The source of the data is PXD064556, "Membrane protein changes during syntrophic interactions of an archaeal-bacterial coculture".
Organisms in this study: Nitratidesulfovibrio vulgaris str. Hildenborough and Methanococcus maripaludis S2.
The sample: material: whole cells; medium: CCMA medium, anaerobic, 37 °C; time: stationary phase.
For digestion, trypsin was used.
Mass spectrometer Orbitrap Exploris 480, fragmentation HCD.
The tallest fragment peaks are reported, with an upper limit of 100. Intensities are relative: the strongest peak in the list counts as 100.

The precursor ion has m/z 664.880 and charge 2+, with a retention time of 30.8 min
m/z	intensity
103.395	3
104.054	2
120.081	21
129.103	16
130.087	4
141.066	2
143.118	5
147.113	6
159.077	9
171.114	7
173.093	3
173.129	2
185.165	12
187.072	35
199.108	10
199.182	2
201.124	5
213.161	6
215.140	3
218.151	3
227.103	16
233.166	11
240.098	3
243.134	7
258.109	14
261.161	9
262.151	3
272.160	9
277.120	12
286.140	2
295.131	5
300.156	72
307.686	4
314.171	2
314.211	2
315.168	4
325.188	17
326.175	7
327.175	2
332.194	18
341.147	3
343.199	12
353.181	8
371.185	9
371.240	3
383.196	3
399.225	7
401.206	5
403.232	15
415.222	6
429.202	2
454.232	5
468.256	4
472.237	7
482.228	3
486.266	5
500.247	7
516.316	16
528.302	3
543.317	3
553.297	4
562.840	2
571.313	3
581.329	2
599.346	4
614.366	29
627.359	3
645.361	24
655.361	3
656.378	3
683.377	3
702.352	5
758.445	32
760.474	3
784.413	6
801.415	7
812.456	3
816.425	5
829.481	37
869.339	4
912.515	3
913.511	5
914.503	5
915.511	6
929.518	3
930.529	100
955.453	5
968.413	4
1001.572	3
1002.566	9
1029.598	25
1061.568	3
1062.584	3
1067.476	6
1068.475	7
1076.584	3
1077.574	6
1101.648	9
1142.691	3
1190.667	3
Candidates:
1) GELVTAIELANAK	high
Molecular formula: C58H101N15O20
Calculated monoisotopic mass: 1327.7347 Da
Matched intensity: 57%
Source protein: ATP synthase subunit delta (atpH, Q72E01)
Residues: 113-125
Precursor neutral mass: 1327.745 Da
Stretches of unproven order: G1-E2
Labelled peaks: [(129.103, "y1-H2O+"), (130.087, "y1-NH3+"), (147.113, "y1+"), (159.077, "a2+"), (173.093, "int TA"), (185.165, "int LV-CO"), (187.072, "b2+"), (201.124, "y2-NH3+"), (213.161, "int LV"), (215.140, "int EL-CO"), (218.151, "y2+"), (243.134, "int EL"), (272.160, "a3+"), (300.156, "b3+"), (314.171, "int AIE"), (314.211, "int LVT"), (315.168, "y3-NH3+"), (332.194, "y3+"), (399.225, "b4+"), (403.232, "y4+"), (415.222, "int TAIE"), (516.316, "y5+"), (543.317, "a6+"), (553.297, "b6-H2O+"), (562.840, "y11-H2O++"), (571.313, "b6+"), (627.359, "y12-H2O++"), (645.361, "y6+"), (758.445, "y7+"), (812.456, "y8-NH3+"), (829.481, "y8+"), (912.515, "y9-H2O+"), (913.511, "y9-NH3+"), (930.529, "y9+"), (1029.598, "y10+"), (1142.691, "y11+")]
Likely co-fragmented peptide: KFAEPEVLFLSDPRVDK, 3+, precursor 664.03. Ions: y5+ 614.366, b6+ 702.352, b7+ 801.415, y7+ 816.425, b8+ 914.503, b9+ 1061.568, y9+ 1076.584